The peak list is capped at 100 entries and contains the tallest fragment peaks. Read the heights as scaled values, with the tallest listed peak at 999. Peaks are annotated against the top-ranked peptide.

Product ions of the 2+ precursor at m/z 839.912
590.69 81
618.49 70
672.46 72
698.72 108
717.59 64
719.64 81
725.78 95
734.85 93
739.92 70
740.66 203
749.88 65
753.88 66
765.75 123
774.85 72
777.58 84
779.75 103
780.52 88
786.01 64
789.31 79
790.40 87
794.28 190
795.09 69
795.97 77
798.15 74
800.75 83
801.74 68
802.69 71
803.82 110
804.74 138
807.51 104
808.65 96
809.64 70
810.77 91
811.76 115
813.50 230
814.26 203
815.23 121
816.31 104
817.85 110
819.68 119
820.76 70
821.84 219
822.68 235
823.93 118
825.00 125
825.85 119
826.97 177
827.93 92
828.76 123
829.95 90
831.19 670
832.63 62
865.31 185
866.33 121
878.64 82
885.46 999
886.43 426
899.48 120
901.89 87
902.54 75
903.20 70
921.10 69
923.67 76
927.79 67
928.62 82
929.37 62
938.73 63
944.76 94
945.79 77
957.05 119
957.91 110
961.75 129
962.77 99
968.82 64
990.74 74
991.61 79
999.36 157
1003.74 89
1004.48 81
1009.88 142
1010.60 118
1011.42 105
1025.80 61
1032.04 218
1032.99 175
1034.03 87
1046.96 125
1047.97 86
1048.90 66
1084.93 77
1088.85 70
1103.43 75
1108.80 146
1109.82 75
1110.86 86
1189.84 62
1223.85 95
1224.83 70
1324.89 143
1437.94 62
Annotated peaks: y5 618.49 | y6 717.59 | y7 832.63 | y8 961.75 | y9 1108.80 | y10 1223.85 | y11 1324.89 | y12 1437.94 | y12^2 719.64 | parent-H2O^2 831.19 | y9+i 1109.82 | y10+i 1224.83
Sequence: QLLTDFEDVEEVNK
Posterior probability: 90%
Competing matches: -
Elemental formula: C73H115N17O28
Explained intensity: 14%
Precursor neutral mass: 1677.809 Da

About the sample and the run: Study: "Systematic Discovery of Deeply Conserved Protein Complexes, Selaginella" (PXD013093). Derived from Selaginella moellendorffii. Co-fractionation mass spectrometry of a native protein extract from the spike moss Selaginella moellendorffii to discover conserved protein complexes. One extract from green tissue was separated by size exclusion chromatography and by a triple-column ion exchange series, and each fraction was analysed by LC-MS/MS. Experimental condition: run type: fraction series; material: green tissue; extract: native protein extract, size exclusion chromatography; fraction: SEC fraction 26. The proteins underwent trypsin digestion. Spectrometer: Orbitrap Fusion Lumos. Low-resolution MS/MS; allow 0.5 m/z on fragment masses.